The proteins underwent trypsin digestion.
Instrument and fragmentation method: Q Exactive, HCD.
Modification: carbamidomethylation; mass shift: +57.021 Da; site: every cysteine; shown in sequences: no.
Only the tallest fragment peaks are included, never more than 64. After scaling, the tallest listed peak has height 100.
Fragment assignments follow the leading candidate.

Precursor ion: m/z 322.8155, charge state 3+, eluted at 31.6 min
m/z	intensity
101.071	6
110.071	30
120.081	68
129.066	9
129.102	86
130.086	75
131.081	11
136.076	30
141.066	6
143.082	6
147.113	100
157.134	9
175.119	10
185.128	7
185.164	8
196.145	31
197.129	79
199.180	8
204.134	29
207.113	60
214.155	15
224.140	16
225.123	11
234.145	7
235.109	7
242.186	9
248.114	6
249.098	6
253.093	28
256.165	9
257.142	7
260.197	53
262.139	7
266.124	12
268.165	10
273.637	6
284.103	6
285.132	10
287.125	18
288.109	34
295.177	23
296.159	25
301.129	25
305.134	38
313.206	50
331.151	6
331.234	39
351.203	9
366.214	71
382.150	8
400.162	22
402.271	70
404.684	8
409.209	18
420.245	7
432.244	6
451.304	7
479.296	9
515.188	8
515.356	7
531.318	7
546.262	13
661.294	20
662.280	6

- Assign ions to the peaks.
  - Imm-H, 110.071
- Imm-F, 120.081
- y(1)-H2O, 129.102
- y(1)-NH3, 130.086
- a(2), 131.081
- b(2)-H2O, 141.066
- y(1), 147.113
- y(2), 262.139
- y(4) 2+, 273.637
- y(5) 2+, 331.151
- internal-FN(+0.98)H, 400.162
- y(6) 2+, 404.684
- y(3), 409.209
- internal-N(+0.98)HFD, 515.188
- y(4), 546.262
- y(5), 661.294

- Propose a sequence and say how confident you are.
  ASFN(+0.98)HFDK - 99%